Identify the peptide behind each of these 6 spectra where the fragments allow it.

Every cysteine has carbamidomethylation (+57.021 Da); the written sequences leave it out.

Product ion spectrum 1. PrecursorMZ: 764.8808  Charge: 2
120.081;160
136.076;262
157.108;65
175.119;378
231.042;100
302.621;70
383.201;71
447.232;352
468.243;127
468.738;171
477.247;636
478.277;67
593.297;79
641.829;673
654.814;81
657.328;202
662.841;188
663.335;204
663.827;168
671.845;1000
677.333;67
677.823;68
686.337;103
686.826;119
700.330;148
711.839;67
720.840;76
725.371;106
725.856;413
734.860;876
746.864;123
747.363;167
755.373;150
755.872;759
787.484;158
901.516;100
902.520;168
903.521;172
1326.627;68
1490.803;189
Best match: ADFLEQPVLGFVR plus a potassium ion in place of a proton (+37.956 Da), site not determined 40%; or something else 60%
Assigned peaks: 175.119 [y1] | 478.277 [y4] | 787.484 [y7] | 671.845 [y11++] | 157.108 [y1-H2O] | 662.841 [y11-H2O++] | 663.335 [y11-NH3++] | 755.872 [precursor-H2O++] | 120.081 [immonium F]

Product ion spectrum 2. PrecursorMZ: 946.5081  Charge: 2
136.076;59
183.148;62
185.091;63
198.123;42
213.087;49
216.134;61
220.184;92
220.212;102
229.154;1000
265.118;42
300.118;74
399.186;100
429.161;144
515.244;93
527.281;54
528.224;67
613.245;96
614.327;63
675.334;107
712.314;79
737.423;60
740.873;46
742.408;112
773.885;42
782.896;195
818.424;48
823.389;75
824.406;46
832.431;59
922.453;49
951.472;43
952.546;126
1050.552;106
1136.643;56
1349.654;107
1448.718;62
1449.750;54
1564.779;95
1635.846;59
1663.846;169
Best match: KSPSDVKPLPSPDTDVPL 90%
Modified residues: none
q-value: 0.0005
Order not shown by the fragments: K1-S2, P3-D5, V6-K7, P8-L9, P10-S11, P12-T14, P17-L18
Assigned peaks: 229.154 [y2] | 216.134 [b2] | 515.244 [b5] | 742.408 [b7] | 952.546 [b9] | 1136.643 [b11] | 1449.750 [b14] | 1564.779 [b15] | 782.896 [b15++] | 1663.846 [b16] | 832.431 [b16++] | 922.453 [y9-H2O] | 198.123 [b2-H2O] | 773.885 [b15-H2O++] | 1635.846 [a16] | 185.091 [internal SP] | 213.087 [internal PD] | 300.118 [internal PSD] | 399.186 [internal PSDV] | 429.161 [internal PDTD] | 527.281 [internal PSDVK] | 613.245 [internal PSPDTD]

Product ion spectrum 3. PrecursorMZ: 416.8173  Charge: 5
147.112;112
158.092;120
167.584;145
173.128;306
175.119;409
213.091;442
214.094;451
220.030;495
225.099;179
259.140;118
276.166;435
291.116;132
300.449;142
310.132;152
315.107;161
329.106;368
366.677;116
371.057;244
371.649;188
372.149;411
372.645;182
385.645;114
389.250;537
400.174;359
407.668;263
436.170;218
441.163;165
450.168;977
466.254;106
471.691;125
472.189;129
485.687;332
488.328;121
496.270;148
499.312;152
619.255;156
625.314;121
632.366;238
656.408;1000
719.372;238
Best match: HSHAGELEALGGVKPAVLTR + a calcium ion in place of two protons (+37.947 Da) (site open) 90%
Assigned peaks: 175.119 [y1] | 276.166 [y2] | 389.250 [y3] | 656.408 [y6] | 499.312 [y10++] | 225.099 [b2] | 619.255 [b6] | 310.132 [b6++] | 366.677 [b7++] | 450.168 [b8++] | 300.449 [b8+++] | 485.687 [b9++] | 158.092 [y1-NH3] | 259.140 [y2-NH3] | 441.163 [b8-H2O++]

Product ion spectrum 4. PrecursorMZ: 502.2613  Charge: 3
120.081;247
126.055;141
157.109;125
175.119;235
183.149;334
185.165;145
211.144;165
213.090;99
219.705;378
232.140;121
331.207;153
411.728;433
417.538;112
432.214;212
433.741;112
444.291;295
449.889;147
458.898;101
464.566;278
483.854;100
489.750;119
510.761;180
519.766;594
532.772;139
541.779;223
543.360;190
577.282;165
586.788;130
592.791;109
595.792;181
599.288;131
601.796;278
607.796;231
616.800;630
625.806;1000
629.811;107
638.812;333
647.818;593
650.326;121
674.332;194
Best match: IPPDSEATLVLVGR + a calcium ion in place of two protons (+37.947 Da) (site open) 90%
Assigned peaks: 175.119 [y1] | 232.140 [y2] | 331.207 [y3] | 444.291 [y4] | 543.360 [y5] | 541.779 [y10++] | 599.288 [y11++] | 647.818 [y12++] | 432.214 [y12+++] | 464.566 [y13+++] | 211.144 [b2] | 157.109 [y1-H2O] | 489.750 [y9-NH3++] | 532.772 [y10-H2O++] | 638.812 [y12-H2O++] | 183.149 [a2]

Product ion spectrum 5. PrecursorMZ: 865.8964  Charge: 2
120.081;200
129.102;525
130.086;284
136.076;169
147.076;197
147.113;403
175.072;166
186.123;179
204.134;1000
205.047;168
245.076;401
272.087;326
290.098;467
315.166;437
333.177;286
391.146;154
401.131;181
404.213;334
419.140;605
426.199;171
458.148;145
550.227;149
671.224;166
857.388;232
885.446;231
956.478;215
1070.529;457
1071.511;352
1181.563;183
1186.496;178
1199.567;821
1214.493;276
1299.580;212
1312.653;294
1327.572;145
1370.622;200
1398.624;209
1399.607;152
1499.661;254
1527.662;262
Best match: unassigned

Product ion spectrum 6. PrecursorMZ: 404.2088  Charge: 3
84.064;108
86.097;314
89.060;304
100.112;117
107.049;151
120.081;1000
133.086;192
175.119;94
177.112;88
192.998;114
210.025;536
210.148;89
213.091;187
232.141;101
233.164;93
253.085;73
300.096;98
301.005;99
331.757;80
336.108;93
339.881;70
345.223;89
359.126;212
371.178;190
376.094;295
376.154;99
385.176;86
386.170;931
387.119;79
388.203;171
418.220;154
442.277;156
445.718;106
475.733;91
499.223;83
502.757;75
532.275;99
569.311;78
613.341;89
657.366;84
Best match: FLDLLEPLGR with a calcium ion in place of two protons (+37.947 Da) (unlocalised) 75%; or something else 25%
Assigned peaks: 175.119 [y1] | 232.141 [y2] | 345.223 [y3] | 442.277 [y4] | 418.220 [y7++] | 475.733 [y8++] | 532.275 [y9++] | 233.164 [a2] | 86.097 [immonium L/I] | 120.081 [immonium F]

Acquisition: Digested with trypsin. The fragmentation method was HCD, and the measurements were made on Q Exactive HF.